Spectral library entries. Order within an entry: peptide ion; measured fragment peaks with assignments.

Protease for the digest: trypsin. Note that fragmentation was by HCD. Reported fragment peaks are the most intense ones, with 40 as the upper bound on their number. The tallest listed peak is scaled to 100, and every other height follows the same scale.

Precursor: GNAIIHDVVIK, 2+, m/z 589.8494
84.045 23
84.082 26 imm. K-NH3
86.097 100 imm. L/I
87.056 11 imm. N
101.072 10
102.056 11
104.054 9
110.072 43 imm. H
120.081 12
127.051 11
129.103 30 y1-H2O
130.087 25 y1-NH3
132.077 10
136.076 23
147.113 43 y1
155.045 9 b2-NH3
159.092 10
172.072 50 b2
175.119 19
201.123 10
243.109 65 b3
244.131 14
253.093 10 HD internal
260.198 16 y2
311.171 12
355.713 9 y6^2
356.190 12 b4
366.179 8 IHD internal
451.230 12 HDVV internal
465.245 10 IHDV internal
482.285 10
564.316 16
597.312 15
677.407 9
684.810 16
696.378 9
710.422 18 y6
820.433 9 b8
823.508 22 y7
919.502 11 b9
Confidence in the match: 99%

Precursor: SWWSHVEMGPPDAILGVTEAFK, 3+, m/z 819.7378
187.086 7
213.087 9 PD internal
246.124 20 a2
274.119 20 b2
284.125 11 PDA internal
294.182 20 y2
302.136 11 TEA internal
310.140 38 PPD internal
365.219 17 y3
367.162 16 GPPD internal
381.177 13 PPDA internal
438.200 7
458.226 8
494.262 14 y4
595.310 27 y5
599.266 8 b10^2
639.290 7
656.292 8 a5
666.280 9 b5-H2O
679.373 21 y13^2
684.288 13 b5
694.379 15 y6
700.397 8
705.304 10 b12^2
740.820 12 b13^2
751.399 100 y7
755.355 8
783.359 25 b6
827.349 7
864.484 76 y8
912.396 28 b7
977.564 17 y9
1043.443 25 b8
1048.613 8 y10
1082.455 8 b9-H2O
1100.461 57 b9
1136.478 7
1163.635 7 y11
1260.687 26 y12
1480.632 17 b13
Confidence in the match: 99%

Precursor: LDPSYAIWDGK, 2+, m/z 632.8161
101.071 12
110.072 34
120.081 27
129.103 39 y1-H2O
130.087 14 y1-NH3
136.076 65 imm. Y
147.113 29 y1
157.097 63 PS-CO internal
157.134 14
159.092 21 imm. W
167.082 24 PS-H2O internal
173.129 27
175.119 23
183.113 42
185.092 91 PS internal
186.123 12 y2-H2O
187.144 11
201.124 74 a2
204.135 83 y2
229.118 40 b2
235.107 14 YA internal
237.123 22
251.104 14 SY internal
251.150 13
319.161 48 y3
322.140 28 SYA internal
330.146 29 PSY-H2O internal
348.155 32 PSY internal
391.198 13
419.193 60 PSYA internal
505.241 100 y4
518.760 67 y9^2
532.275 18 PSYAI internal
618.325 47 y5
689.362 64 y6
801.884 27
833.386 15
852.426 67 y7
939.458 91 y8
1036.511 34 y9
Confidence in the match: 99%